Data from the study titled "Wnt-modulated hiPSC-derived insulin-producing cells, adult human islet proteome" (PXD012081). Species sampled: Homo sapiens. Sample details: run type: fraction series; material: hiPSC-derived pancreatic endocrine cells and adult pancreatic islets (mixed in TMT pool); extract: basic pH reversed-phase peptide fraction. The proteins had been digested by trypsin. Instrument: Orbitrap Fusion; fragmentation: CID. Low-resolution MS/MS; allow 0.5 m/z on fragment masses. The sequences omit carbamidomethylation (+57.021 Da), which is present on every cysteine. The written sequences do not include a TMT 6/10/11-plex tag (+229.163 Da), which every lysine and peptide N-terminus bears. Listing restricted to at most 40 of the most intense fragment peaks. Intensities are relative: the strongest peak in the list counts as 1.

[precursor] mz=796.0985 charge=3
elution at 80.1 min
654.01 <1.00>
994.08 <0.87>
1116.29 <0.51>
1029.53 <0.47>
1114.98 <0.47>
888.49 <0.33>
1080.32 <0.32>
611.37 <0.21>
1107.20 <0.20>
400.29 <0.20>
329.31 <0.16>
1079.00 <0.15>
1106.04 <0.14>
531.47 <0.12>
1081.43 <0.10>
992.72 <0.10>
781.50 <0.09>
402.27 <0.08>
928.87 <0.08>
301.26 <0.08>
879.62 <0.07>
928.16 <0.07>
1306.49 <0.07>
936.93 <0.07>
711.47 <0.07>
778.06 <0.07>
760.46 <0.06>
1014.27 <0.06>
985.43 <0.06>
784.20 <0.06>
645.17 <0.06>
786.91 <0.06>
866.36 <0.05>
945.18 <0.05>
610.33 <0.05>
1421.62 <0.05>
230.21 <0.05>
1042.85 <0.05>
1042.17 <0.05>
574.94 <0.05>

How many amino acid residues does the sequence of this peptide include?
Length: 18 residues.

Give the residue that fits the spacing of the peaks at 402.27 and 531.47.
It works out to 129.20, which fits glutamate (E) (residue mass 129.04).

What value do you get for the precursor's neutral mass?
First m/z − 1.00728, then × 3: 2385.274 Da.

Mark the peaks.
301.26: a1, 329.31: b1, 400.29: b2, 402.27: y3, 531.47: y4, 574.94: y7^2+, 610.33: y8^2+, 611.37: b4, 654.01: y9^2+, 711.47: y10^2+, 781.50: a6, 866.36: b7, 879.62: y14-H2O^2+, 888.49: y14^2+, 928.87: b14^2+, 992.72: b15^2+, 994.08: y16^2+, 1029.53: y17^2+, 1042.85: b16^2+, 1080.32: b9, 1081.43: b9 isotope, 1421.62: y10

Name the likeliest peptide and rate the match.
VAPNPTGVDSAMKEEVQR
Estimated confidence: high
Runners-up: nothing close

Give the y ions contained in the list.
y3, y4, y7, y8, y9, y10, y14, y16 and y17.

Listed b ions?
b1, b2, b4, b7, b9, b14, b15 and b16.

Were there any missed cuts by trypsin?
1 found, after K13.